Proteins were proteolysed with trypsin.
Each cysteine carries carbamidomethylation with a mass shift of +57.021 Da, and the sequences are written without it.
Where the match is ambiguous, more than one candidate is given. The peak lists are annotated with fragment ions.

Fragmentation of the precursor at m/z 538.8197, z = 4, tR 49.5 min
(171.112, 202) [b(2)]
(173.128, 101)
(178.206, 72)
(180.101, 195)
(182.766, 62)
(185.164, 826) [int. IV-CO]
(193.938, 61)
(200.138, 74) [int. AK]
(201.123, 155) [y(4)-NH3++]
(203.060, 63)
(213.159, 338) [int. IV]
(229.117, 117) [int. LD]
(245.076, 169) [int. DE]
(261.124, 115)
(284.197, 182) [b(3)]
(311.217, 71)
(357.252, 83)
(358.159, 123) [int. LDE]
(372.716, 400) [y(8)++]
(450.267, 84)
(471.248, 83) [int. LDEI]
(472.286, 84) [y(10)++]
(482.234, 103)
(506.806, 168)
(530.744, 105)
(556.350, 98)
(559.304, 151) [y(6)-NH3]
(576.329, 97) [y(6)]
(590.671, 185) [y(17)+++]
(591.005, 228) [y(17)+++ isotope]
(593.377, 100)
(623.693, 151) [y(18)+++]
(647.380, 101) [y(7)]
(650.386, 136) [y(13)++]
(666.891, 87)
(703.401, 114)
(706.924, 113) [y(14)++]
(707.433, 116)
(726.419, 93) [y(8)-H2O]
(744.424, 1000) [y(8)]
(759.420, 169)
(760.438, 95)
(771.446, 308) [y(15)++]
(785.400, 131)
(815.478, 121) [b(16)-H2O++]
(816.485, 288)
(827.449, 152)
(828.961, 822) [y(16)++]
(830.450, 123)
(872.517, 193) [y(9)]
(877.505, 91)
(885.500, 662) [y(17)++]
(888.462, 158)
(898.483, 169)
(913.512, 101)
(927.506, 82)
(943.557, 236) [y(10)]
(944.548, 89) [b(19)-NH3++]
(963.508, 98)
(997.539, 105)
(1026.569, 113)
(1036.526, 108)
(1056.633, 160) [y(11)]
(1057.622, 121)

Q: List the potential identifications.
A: GIIVLDEIDKLAKPAASIGTK, almost certain, 99%